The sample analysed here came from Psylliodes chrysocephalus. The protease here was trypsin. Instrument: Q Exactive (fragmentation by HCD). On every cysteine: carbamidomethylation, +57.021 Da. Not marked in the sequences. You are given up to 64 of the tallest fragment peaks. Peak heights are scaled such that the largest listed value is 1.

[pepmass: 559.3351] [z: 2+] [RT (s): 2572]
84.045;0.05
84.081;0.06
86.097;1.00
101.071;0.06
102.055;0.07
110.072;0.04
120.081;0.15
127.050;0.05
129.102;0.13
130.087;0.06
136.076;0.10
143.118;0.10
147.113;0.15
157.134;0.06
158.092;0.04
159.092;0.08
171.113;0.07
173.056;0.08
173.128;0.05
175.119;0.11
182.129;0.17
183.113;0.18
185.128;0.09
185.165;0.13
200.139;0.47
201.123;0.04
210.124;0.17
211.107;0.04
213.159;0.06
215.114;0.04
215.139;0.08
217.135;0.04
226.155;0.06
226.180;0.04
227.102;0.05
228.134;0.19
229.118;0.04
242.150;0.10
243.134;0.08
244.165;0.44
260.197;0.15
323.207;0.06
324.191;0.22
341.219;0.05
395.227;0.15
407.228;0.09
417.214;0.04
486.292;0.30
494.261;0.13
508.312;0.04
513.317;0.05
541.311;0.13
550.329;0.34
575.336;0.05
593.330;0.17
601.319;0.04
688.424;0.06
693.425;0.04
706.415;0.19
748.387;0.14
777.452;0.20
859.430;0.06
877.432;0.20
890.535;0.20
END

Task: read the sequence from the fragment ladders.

Precursor neutral mass is 1116.656 Da (m/z 559.3351, charge state 2+).

The y series is read from the C-terminus and starts from water plus a proton (19.018):
y1 147.113: +128.095 = K
y2 244.165: +97.052 = P
y3 407.228: +163.063 = Y
y4 494.261: +87.033 = S
y5 593.330: +99.069 = V
y6 706.415: +113.085 = L/I
y7 777.452: +71.037 = A
y8 890.535: +113.083 = L/I
Subtracting the last y ion from MH+: 227.13 = tentatively A + R, or L/I + N, or Q + V, order unknown

Beginning at a proton (1.007), read the b ions from the N-terminus:
b2 228.134: +227.127 = tentatively A + R, or L/I + N, or Q + V, order unknown
b3 341.219: +113.085 = L/I

Sequence with mass gaps: [gap 227.127]LALVSYPK. Leu and Ile weigh the same, so both are written L.

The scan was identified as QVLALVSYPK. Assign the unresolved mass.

227.127 Da is QV, whose residues add up to 227.127.
Peptide mass: 1116.654 Da (calculated).

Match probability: 99%
Marked peaks: {"y1+ +K": 147.113, "y2+ +P": 244.165, "y3+ +Y": 407.228, "y4+ +S": 494.261, "y5+ +V": 593.330, "y6+ +L": 706.415, "y7+ +A": 777.452, "y8+ +L": 890.535, "b2+ +QV": 228.134, "b3+ +L": 341.219, "y1-H2O+": 129.102, "y1-NH3+": 130.087, "y2-H2O+": 226.155, "b2-H2O+": 210.124, "b2-NH3+": 211.107, "b3-H2O+": 323.207, "b3-NH3+": 324.191, "b4-NH3+": 395.227, "b5-NH3+": 508.312, "b7-H2O+": 693.425, "a1+": 101.071, "a2+": 200.139, "prec-H2O++": 550.329, "internal LA-CO": 157.134, "internal LA": 185.128, "internal VL-CO": 185.165, "internal VL": 213.159, "imm Q-NH3": 84.045, "imm K-NH3": 84.081, "imm L/I": 86.097, "imm Y": 136.076}
Probable co-eluting peptide: AGIEFDPEIK, charge 2, m/z 559.79; its peaks: b3+ 242.150, y2+ 260.197, y4+ 486.292, y5+ 601.319, y6+ 748.387, y7+ 877.432